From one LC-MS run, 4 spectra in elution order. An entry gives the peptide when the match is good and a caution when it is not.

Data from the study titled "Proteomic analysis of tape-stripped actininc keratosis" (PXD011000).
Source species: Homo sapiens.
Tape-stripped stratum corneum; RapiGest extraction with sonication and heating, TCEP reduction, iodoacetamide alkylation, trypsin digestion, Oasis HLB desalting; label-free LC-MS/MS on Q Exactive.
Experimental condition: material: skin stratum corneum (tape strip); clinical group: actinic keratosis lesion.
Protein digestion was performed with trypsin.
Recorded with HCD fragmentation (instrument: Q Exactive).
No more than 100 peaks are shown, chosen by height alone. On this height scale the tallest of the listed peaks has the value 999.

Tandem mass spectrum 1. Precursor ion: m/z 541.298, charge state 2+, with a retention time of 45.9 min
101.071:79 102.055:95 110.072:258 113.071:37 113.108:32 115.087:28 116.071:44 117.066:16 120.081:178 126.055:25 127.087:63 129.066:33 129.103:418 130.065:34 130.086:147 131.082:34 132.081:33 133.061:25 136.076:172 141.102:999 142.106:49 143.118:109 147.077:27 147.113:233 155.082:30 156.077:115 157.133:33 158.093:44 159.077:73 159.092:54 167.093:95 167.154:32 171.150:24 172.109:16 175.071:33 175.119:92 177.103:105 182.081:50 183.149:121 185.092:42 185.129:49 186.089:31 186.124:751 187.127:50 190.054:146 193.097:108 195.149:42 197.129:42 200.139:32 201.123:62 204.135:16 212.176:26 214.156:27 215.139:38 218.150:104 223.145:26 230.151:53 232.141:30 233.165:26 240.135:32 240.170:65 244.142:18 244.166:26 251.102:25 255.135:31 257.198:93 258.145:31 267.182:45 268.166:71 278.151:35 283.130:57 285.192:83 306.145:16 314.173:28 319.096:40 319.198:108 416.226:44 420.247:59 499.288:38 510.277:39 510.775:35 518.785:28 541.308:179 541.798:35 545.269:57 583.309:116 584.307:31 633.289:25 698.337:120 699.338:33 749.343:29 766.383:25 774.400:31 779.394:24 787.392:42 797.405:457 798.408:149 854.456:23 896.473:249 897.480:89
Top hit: (cam)-KVVDYTTAK - strong
Peak annotations:
  129.10 y1-H2O
  130.09 y1-NH3
  136.08 Y immonium
  147.11 y1
  186.12 b1
  187.13 b1 isotope
  200.14 y2-H2O
  201.12 y2-NH3
  218.15 y2
  257.20 a2
  267.18 b2-H2O
  268.17 b2-NH3
  285.19 b2
  314.17 int(VVD)
  319.20 y3
  420.25 y4
  499.29 b4
  583.31 y5
  584.31 y5 isotope
  698.34 y6
  699.34 y6 isotope
  779.39 y7-H2O
  797.41 y7
  798.41 y7 isotope
  896.47 y8
  897.48 y8 isotope

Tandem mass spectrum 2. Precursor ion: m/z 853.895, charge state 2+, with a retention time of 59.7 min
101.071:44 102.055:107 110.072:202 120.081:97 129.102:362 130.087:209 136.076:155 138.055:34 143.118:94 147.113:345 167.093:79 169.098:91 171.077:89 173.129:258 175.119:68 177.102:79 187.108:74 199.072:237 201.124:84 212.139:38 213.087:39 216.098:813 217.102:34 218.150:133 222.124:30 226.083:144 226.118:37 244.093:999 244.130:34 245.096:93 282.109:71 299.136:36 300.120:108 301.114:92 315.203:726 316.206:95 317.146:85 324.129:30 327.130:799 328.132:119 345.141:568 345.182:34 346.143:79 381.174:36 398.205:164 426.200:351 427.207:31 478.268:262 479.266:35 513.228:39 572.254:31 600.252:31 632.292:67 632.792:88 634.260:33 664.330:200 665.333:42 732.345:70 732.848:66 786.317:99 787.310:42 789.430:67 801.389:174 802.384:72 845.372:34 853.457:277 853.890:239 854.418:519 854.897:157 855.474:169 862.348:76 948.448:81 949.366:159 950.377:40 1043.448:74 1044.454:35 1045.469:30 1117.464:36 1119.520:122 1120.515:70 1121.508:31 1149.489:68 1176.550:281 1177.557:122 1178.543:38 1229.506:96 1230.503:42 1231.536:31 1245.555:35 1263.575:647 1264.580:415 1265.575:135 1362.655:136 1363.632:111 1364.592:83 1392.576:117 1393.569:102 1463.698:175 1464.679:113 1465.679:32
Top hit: (cam)-GETVSGGNFHGEYPAK - moderate
Peak annotations:
  102.06 E immonium
  110.07 H immonium
  120.08 F immonium
  129.10 y1-H2O
  130.09 y1-NH3
  136.08 Y immonium
  147.11 y1
  169.10 int(PA)
  187.11 int(VS)
  201.12 y2-NH3
  216.10 a2
  217.10 a2 isotope
  218.15 y2
  226.08 b2-H2O
  226.12 int(VSG-H2O)
  244.09 b2
  244.13 int(VSG)
  245.10 b2 isotope
  315.20 y3
  316.21 y3 isotope
  317.15 a3
  324.13 int(HGE)
  327.13 b3-H2O
  328.13 b3-H2O isotope
  345.14 b3
  346.14 b3 isotope
  426.20 b4-H2O
  427.21 b4-H2O isotope
  478.27 y4
  479.27 y4 isotope
  513.23 b5-H2O
  632.29 y12^2+
  632.79 y12^2+ isotope
  664.33 y6
  665.33 y6 isotope
  732.35 y14^2+
  732.85 y14^2+ isotope
  801.39 y7
  845.37 parent-NH3^2+
  853.89 parent^2+
  948.45 y8
  1043.45 b10
  1044.45 b10 isotope
  1119.52 y10
  1120.52 y10 isotope
  1176.55 y11
  1177.56 y11 isotope
  1229.51 b12
  1230.50 b12 isotope
  1245.56 y12-H2O
  1263.58 y12
  1264.58 y12 isotope
  1265.58 y12 2nd isotope
  1362.66 y13
  1364.59 a13
  1392.58 b13
  1393.57 b13 isotope
  1463.70 y14

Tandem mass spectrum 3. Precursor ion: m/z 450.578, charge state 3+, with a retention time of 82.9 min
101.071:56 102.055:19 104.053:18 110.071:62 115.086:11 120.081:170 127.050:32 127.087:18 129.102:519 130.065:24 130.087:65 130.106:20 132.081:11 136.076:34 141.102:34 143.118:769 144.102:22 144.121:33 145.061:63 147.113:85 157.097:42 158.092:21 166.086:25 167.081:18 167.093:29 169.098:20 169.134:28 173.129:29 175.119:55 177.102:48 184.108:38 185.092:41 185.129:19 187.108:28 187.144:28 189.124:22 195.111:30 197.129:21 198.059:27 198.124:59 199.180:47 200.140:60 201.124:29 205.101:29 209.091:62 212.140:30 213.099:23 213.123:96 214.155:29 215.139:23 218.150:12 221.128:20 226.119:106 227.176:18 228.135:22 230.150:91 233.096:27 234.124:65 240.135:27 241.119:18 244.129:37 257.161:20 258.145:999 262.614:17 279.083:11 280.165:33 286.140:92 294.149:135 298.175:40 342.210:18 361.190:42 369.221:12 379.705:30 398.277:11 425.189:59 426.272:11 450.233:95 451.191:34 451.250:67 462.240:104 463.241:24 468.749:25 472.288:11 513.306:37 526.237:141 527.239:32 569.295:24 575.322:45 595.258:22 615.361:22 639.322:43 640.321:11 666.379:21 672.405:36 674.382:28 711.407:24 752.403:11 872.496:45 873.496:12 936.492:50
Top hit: (carb)-IEKPSLLTMM(ox)K - moderate
Peak annotations:
  102.06 E immonium
  104.05 M immonium
  129.10 a1
  130.09 y1-NH3
  130.11 a1 isotope
  147.11 y1
  157.10 b1
  167.08 int(PS-H2O)
  173.13 int(SL-CO)
  185.09 int(PS)
  187.14 int(LT-CO)
  197.13 int(LT-H2O)
  199.18 int(LL-CO)
  201.12 int(SL)
  205.10 int(TM-CO)
  213.10 y3^2+
  215.14 int(LT)
  227.18 int(LL)
  230.15 y2-CH4SO
  233.10 int(TM)
  258.15 a2
  279.08 int(MM(ox))
  280.17 int(PSL-H2O)
  286.14 b2
  294.15 y2
  298.18 int(PSL)
  361.19 y3-CH4SO
  425.19 y3
  426.27 int(KPSL)
  462.24 y4-CH4SO
  463.24 y4-CH4SO isotope
  468.75 y8^2+
  526.24 y4
  527.24 y4 isotope
  575.32 y5-CH4SO
  639.32 y5
  640.32 y5 isotope
  711.41 b6
  752.40 y6
  872.50 y8-CH4SO
  873.50 y8-CH4SO isotope
  936.49 y8

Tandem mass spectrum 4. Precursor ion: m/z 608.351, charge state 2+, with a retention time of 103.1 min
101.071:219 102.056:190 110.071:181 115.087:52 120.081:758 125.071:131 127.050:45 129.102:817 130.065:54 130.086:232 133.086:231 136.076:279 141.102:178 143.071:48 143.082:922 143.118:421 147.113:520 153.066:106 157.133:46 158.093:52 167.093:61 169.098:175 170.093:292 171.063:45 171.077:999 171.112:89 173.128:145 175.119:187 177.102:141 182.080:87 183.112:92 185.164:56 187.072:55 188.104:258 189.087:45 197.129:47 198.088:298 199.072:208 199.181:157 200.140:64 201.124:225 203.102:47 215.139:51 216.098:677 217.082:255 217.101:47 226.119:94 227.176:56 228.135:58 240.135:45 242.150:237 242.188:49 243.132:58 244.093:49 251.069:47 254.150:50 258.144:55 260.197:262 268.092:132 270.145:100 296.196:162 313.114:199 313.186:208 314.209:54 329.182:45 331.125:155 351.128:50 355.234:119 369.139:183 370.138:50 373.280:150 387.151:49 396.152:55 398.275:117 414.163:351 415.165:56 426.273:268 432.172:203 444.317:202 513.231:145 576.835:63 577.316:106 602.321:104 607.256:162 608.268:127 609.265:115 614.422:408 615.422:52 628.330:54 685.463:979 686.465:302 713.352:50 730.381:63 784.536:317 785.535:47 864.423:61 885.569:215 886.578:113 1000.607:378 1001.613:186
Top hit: (cam)-GTDTVAGLALIK - moderate
Peak annotations:
  129.10 y1-H2O
  130.09 y1-NH3
  147.11 y1
  188.10 a2
  198.09 b2-H2O
  216.10 b2
  217.10 b2 isotope
  228.14 int(VAG)
  242.15 int(AGL)
  242.19 y2-H2O
  260.20 y2
  313.11 b3-H2O
  313.19 int(AGLA)
  329.18 int(TVAG)
  331.13 b3
  355.23 int(GLAL)
  373.28 y3
  414.16 b4-H2O
  415.17 b4-H2O isotope
  432.17 b4
  444.32 y4
  513.23 b5-H2O
  614.42 y6
  615.42 y6 isotope
  685.46 y7
  686.47 y7 isotope
  784.54 y8
  785.54 y8 isotope
  885.57 y9
  886.58 y9 isotope
  1000.61 y10
  1001.61 y10 isotope